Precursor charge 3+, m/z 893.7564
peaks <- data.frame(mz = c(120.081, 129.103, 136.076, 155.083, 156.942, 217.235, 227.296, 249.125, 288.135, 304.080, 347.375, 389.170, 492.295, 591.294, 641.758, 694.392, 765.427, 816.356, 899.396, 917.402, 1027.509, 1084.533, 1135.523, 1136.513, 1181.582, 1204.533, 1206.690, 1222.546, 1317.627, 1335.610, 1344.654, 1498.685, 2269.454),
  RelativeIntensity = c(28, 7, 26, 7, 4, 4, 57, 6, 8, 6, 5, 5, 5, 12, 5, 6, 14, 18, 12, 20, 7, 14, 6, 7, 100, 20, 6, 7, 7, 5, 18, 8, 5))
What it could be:
* YHEETGVTFASLYPGC(mmts)IATTGLFR (90%)
Mods: methylthio (MMTS) blocking on C16 | Elemental formula: C121H179N29O36S2 | Theoretical neutral mass: 2678.2509 Da | Explained intensity: 76% | Backbone bonds with an ion: 11 of 23
Peak labels: F immonium at 120.08, Y immonium at 136.08, internal PG at 155.08, internal TF at 249.13, internal PGC(mmts) at 304.08, y4 at 492.30, y11++ at 591.29, y6 at 694.39, y7 at 765.43, b7 at 816.36, b8-H2O at 899.40, b8 at 917.40, y9 at 1027.51, y10 at 1084.53, b10 at 1135.52, y11 at 1181.58, b11-H2O at 1204.53, b11 at 1222.55, b12-H2O at 1317.63, b12 at 1335.61, y12 at 1344.65, b13 at 1498.69

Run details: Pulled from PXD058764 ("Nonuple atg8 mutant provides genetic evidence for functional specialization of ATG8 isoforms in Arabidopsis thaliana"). Origin (species): Arabidopsis thaliana. Cleavage enzyme: trypsin. Instrument and fragmentation method: Orbitrap Exploris 480, HCD.